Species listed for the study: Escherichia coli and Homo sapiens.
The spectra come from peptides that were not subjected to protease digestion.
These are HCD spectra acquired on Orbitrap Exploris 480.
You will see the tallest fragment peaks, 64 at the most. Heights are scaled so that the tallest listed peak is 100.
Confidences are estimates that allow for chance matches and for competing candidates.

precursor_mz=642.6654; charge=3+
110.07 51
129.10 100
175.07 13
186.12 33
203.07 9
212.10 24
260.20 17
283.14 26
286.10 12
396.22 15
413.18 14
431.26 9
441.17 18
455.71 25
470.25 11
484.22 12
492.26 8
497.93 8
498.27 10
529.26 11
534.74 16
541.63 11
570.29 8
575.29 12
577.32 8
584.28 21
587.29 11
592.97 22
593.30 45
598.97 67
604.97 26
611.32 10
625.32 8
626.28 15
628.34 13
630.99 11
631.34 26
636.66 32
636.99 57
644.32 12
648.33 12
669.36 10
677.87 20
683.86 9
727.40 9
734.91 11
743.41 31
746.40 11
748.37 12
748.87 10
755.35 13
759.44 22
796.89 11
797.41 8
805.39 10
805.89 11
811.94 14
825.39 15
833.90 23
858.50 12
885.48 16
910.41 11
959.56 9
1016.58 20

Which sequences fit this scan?
DSTHGKFHGTVKAENGKL (99%)

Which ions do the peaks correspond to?
* 110.07 = imm. H
* 175.07 = a2
* 186.12 = internal-GK
* 203.07 = b2
* 260.20 = y2
* 286.10 = b3-H2O
* 413.18 = a4
* 431.26 = y4
* 441.17 = b4
* 455.71 = b8^2
* 470.25 = internal-HGKF
* 484.22 = b9^2
* 534.74 = b10^2
* 541.63 = y15^3
* 575.29 = b11-H2O^2
* 577.32 = y11^2
* 584.28 = b11^2
* 626.28 = b6
* 631.34 = y6
* 636.66 = prec-H2O^3
* 636.99 = prec-NH3^3
* 648.33 = b12^2
* 683.86 = b13^2
* 734.91 = y14-NH3^2
* 743.41 = y14^2
* 748.37 = b14^2
* 755.35 = b7-H2O
* 759.44 = y7
* 805.39 = b15^2
* 805.89 = b15^2 13C
* 811.94 = y15^2
* 825.39 = b16-NH3^2
* 833.90 = b16^2
* 858.50 = y8
* 910.41 = b8
* 959.56 = y9
* 1016.58 = y10